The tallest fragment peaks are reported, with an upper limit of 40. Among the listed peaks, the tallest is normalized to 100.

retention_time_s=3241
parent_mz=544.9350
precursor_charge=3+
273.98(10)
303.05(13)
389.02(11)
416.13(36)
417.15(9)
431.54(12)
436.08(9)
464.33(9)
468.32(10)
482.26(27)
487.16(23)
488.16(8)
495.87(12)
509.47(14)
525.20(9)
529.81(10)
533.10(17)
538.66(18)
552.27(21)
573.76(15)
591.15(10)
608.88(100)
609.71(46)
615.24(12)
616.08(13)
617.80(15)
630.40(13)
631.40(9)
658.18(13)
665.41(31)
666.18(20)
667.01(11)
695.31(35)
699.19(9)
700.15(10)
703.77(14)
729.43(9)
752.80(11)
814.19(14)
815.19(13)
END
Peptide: ILEEMDSAEQALQR (99%)
Modifications: none
Chemical formula: C67H113N19O26S
Calculated monoisotopic mass: 1631.7825 Da
Precursor mass error: +0.4 ppm
Matched intensity: 39%
Cleavages seen: 5 of 13
Observed mass: 1631.783 Da
Residues whose order the peaks leave open: E3-E9, Q13-R14
Peak labels:
* 303.05 = y2+
* 416.13 = y3+
* 417.15 = y3+ isotope
* 487.16 = y4+
* 488.16 = y4+ isotope
* 509.47 = y9++ or b9++
* 573.76 = b10++
* 608.88 = b11++
* 615.24 = y5+
* 665.41 = b12++
* 703.77 = y12++

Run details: Protein digestion was performed with trypsin. The peptide ions were fragmented by CID. Fragments were measured at unit resolution, so match them within 0.5 m/z.